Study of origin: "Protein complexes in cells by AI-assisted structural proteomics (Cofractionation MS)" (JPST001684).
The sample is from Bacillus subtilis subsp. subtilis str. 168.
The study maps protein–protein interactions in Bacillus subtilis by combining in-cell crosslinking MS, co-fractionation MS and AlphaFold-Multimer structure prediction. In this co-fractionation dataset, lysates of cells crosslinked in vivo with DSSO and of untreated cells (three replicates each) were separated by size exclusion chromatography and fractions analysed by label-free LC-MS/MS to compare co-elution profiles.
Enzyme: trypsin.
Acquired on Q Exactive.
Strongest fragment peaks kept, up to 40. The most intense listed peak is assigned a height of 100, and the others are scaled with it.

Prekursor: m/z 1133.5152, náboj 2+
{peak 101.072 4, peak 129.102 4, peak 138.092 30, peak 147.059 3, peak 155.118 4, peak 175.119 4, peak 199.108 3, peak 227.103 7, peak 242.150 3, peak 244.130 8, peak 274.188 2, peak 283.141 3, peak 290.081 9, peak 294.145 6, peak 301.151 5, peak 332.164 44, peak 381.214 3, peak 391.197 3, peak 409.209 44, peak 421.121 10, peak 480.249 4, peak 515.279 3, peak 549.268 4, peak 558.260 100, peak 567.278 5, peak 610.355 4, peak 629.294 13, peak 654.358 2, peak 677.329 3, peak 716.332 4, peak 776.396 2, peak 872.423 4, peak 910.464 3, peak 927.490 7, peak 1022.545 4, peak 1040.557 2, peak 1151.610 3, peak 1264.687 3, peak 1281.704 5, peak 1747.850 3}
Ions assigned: -
Match: no reliable match
Measured neutral mass: 2265.016 Da